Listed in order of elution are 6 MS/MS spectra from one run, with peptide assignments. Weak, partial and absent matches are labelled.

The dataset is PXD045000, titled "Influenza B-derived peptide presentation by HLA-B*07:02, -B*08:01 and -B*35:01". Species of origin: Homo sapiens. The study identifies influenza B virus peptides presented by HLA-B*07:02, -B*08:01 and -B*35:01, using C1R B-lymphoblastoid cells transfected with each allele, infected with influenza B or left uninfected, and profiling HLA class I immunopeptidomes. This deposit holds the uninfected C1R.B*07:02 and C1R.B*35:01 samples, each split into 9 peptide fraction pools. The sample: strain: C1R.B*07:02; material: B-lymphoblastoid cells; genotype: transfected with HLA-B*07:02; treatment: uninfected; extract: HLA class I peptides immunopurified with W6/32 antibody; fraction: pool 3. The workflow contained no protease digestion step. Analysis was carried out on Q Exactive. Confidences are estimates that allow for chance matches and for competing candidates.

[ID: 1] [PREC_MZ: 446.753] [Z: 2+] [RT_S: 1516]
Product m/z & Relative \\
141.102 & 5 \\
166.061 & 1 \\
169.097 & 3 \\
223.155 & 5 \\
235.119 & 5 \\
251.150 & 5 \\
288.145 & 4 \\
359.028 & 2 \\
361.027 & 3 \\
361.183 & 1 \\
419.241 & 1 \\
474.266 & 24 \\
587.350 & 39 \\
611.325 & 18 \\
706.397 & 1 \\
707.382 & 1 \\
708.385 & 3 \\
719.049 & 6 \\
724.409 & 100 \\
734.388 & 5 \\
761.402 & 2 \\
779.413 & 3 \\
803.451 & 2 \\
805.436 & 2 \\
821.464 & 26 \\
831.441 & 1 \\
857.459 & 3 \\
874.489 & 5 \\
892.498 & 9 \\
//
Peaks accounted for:
  474.266 y4
  587.350 y5
  724.409 y6
  821.464 y7
  169.097 b2
  419.241 b4
  761.402 b7
  706.397 y6-18
  707.382 y6-17
  803.451 y7-18
  288.145 b3-18
  141.102 a2
  892.498 precursor
  223.155 int. HL-28
  235.119 int. PH
  251.150 int. HL
Assignment: APHLGREL
Conf.: about even, 50%
Alternatives: APHLLRDA, about even, 45%
The evidence is split between these peptides.

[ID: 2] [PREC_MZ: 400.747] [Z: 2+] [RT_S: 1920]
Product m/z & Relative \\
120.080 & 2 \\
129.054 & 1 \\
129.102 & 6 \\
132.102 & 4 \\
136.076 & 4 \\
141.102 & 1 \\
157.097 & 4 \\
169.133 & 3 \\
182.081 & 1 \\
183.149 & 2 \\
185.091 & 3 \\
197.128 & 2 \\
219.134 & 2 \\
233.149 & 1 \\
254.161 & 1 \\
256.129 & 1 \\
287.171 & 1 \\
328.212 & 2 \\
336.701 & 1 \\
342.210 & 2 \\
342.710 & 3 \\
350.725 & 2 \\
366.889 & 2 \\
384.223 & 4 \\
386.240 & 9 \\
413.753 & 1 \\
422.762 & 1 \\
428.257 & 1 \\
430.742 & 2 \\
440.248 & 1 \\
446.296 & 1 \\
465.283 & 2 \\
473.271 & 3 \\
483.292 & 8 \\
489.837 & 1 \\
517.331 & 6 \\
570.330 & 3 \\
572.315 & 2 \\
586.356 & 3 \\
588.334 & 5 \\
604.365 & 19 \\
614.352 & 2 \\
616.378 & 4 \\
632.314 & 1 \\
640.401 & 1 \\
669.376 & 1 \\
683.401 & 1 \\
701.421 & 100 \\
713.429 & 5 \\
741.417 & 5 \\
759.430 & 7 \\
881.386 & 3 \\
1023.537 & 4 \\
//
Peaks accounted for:
  132.102 y1
  219.134 y2
  446.296 y4
  517.331 y5
  604.365 y6
  701.421 y7
  197.128 b2
  483.292 b5
  586.356 y6-18
  683.401 y7-18
  342.210 y7-18^2
  465.283 b5-18
  169.133 a2
  157.097 int. PS-28
  185.091 int. PS
  256.129 int. PSA
  287.171 int. SAK
  384.223 int. PSAK
  386.240 int. SAKV
Assignment: VPSAKVSL
Conf.: almost certain, 98%
Alternatives: none close
Molecular formula: C36H65N9O11
Bonds covered: 7 of 7
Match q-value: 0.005
Residues whose order the peaks leave open: none

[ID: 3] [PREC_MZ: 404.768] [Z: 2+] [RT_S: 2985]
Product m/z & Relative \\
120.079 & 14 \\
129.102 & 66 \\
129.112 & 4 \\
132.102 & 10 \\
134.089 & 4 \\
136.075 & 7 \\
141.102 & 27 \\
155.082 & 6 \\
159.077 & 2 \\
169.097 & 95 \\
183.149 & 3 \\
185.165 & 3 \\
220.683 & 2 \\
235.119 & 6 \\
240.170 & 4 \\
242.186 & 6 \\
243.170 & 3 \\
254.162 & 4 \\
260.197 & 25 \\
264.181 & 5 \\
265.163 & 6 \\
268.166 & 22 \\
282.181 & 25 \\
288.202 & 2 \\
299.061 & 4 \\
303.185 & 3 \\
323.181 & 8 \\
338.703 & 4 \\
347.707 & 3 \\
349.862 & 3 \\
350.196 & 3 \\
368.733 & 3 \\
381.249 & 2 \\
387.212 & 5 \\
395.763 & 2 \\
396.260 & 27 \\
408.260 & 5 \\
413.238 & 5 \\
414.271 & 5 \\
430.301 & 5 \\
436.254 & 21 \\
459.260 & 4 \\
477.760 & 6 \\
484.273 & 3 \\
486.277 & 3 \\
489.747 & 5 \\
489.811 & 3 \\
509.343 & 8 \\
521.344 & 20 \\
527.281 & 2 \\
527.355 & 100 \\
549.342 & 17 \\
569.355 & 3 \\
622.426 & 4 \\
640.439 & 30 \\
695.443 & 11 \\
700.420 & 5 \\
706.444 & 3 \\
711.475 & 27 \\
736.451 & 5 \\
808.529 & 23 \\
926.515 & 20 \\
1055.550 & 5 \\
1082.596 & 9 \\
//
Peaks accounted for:
  132.102 y1
  260.197 y2
  430.301 y4
  527.355 y5
  264.181 y5^2
  640.439 y6
  711.475 y7
  169.097 b2
  282.181 b3
  436.254 b5
  549.342 b6
  242.186 y2-18
  243.170 y2-17
  141.102 a2
  408.260 a5
  521.344 a6
  395.763 precursor-18^2
  808.529 precursor
  155.082 int. PG
  268.166 int. LPG
  381.249 int. LPGL
  396.260 int. PGLK
Assignment: PALPGLKL
Conf.: almost certain, 98%
Alternatives: none close
Molecular formula: C39H69N9O9
Bonds covered: 7 of 7
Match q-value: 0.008
Residues whose order the peaks leave open: none

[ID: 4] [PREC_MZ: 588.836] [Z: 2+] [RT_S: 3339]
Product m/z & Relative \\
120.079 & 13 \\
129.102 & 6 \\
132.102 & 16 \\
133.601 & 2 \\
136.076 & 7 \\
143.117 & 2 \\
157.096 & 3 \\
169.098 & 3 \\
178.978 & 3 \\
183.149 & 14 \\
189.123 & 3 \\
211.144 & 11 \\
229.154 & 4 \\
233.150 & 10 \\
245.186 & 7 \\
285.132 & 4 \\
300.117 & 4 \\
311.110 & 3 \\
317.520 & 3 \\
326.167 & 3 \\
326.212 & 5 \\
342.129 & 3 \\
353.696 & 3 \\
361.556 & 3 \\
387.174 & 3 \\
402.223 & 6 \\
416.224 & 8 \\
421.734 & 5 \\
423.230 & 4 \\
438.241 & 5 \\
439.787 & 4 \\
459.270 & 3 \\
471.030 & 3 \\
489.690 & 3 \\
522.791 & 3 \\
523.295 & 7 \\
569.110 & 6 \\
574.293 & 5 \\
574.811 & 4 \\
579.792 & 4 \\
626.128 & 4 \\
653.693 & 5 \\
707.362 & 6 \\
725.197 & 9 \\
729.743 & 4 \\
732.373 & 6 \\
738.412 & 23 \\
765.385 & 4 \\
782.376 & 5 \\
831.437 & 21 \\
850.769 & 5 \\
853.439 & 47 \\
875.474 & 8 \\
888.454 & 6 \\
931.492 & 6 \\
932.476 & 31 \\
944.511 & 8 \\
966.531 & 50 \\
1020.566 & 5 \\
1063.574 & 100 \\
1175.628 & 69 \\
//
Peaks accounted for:
  132.102 y1
  233.150 y2
  738.412 y6
  853.439 y7
  966.531 y8
  1063.574 y9
  211.144 b2
  423.230 b7^2
  944.511 b8
  523.295 b9^2
  183.149 a2
  136.076 imm Y
Assignment: LPLDSRYVTL
Conf.: almost certain, 98%
Alternatives: none close
Molecular formula: C54H89N13O16
Bonds covered: 7 of 9
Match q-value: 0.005
Residues whose order the peaks leave open: S5-Y7

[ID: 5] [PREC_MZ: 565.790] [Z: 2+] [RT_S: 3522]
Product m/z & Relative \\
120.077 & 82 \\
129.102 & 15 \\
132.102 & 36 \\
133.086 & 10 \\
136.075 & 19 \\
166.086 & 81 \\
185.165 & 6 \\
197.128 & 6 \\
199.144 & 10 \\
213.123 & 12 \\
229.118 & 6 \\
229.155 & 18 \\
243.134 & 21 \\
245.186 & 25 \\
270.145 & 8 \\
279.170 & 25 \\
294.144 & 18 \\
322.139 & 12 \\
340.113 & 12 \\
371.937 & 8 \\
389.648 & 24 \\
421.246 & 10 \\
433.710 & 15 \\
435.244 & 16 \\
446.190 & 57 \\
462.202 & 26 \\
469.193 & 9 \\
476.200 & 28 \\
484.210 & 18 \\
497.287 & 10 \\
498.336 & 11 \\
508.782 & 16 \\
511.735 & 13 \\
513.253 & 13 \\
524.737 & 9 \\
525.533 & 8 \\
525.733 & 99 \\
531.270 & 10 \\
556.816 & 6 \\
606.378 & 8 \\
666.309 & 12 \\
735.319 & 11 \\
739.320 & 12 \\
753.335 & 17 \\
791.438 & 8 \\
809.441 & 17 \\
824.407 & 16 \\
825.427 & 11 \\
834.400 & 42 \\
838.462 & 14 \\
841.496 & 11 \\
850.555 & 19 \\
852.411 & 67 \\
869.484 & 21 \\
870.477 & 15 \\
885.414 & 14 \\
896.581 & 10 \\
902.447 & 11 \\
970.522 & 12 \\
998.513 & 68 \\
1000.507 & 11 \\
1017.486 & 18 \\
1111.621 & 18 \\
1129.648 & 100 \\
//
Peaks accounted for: none
Assignment: no confident match

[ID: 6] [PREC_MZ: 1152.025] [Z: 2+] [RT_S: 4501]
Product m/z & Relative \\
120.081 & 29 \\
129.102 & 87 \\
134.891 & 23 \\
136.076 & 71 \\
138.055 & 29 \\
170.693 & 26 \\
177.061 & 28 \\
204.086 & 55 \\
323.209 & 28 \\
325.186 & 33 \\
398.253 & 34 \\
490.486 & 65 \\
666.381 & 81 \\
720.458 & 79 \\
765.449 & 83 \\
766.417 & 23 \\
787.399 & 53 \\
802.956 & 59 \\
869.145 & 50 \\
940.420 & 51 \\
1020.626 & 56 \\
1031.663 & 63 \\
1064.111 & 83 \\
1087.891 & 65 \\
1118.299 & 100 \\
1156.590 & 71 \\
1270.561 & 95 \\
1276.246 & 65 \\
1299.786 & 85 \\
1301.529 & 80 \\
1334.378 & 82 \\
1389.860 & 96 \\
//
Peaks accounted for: none
Assignment: not identified